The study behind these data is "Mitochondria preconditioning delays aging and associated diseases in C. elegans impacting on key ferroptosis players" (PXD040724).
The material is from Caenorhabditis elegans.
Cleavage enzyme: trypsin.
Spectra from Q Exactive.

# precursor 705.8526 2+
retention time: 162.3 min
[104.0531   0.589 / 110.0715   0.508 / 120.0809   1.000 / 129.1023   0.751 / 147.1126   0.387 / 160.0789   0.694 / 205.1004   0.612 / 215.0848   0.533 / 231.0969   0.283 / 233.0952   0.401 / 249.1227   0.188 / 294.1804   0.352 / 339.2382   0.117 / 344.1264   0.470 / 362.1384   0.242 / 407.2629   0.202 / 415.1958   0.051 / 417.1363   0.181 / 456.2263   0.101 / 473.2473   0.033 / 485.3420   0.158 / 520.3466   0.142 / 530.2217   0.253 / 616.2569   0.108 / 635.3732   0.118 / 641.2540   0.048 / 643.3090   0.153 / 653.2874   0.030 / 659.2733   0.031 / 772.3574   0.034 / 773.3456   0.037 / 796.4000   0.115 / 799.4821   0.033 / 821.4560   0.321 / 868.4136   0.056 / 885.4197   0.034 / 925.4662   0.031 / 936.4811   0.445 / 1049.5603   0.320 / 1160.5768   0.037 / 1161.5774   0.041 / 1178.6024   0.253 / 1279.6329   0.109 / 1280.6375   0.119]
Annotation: Imm-M 104.05; Imm-F 120.08; y1-H2O 129.10; y1 147.11; a2 205.10; b2-H2O 215.08; int(TE) 231.10; b2 233.10; y2 294.18; b3-H2O 344.13; b3 362.14; y3 407.26; int(LDW) 415.20; int(DWD) 417.14; y4 520.35; int(LDWD) 530.22; y5 635.37; y6 821.46; y7 936.48; y8 1049.56; y9-NH3 1161.58; y9 1178.60
Top hit: MTELDWDLIFK (prob. 99%)
Elemental formula: C66H99N13O19S | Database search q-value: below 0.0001 | Order taken from the database: M1-T2